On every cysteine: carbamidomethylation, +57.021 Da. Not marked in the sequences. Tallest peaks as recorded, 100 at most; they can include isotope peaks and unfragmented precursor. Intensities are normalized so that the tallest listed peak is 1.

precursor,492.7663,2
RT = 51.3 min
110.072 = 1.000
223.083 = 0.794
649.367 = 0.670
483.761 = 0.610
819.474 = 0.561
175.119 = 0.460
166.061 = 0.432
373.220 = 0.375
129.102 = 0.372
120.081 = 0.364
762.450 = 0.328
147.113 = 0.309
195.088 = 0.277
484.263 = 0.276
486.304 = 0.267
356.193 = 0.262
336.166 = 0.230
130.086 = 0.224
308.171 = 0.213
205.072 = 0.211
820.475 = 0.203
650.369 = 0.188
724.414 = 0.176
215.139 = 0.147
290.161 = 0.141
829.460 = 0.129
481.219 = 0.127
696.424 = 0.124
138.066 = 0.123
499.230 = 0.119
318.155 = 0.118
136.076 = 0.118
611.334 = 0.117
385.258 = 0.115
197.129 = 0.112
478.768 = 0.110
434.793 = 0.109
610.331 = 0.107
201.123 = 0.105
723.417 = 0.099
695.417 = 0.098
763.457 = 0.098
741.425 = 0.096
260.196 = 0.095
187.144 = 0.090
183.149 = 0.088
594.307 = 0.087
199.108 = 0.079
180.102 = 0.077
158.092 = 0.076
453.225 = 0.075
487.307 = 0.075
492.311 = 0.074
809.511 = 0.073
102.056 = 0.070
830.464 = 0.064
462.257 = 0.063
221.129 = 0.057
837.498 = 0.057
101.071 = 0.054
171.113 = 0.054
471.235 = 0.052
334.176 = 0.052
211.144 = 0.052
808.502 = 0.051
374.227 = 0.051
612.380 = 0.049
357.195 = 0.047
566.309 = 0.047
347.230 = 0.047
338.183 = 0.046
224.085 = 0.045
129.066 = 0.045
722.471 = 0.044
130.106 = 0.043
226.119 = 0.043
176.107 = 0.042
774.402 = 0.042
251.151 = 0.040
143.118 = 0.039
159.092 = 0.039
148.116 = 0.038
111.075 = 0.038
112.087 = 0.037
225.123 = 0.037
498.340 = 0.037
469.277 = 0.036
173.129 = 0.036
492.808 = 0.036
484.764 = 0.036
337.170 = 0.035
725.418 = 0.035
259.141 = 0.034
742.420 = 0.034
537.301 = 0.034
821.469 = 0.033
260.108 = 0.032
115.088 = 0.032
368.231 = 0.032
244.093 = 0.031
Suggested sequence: [Formyl]-HGLYLPTR (confidence 0.90)
Formula: C45H69N13O12
Mass error: -0.8 ppm
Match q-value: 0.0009
Source protein: Fatty acid synthase (FASN, P49327)
Protein positions: 1044-1051
Fragment ions: 110.072 = Imm-H; 111.075 = Imm-H 13C; 112.087 = Imm-R-NH3; 136.076 = Imm-Y; 138.066 = a1; 143.118 = int. GL-CO; 158.092 = y1-NH3; 166.061 = b1; 171.113 = int. GL; 175.119 = y1; 183.149 = int. LP-CO; 195.088 = a2; 199.108 = int. PT; 205.072 = b2-H2O; 211.144 = int. LP; 223.083 = b2; 224.085 = b2 13C; 259.141 = y2-NH3; 308.171 = a3; 318.155 = b3-H2O; 334.176 = int. GLY; 336.166 = b3; 337.170 = b3 13C; 356.193 = y3-NH3; 357.195 = y3-NH3 13C; 373.220 = y3; 374.227 = y3 13C; 469.277 = y4-NH3; 471.235 = a4; 481.219 = b4-H2O; 483.761 = parent-H2O(2+); 484.263 = parent-H2O(2+) 13C; 484.764 = parent-H2O(2+) 13C2; 486.304 = y4; 487.307 = y4 13C; 499.230 = b4; 594.307 = b5-H2O; 649.367 = y5; 650.369 = y5 13C; 762.450 = y6; 763.457 = y6 13C; 819.474 = y7; 820.475 = y7 13C

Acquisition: Taxon: Homo sapiens. The sample: strain: VCaP; material: prostate cancer cell line. Protease used: trypsin. Spectra from Q Exactive Plus, fragmentation method HCD.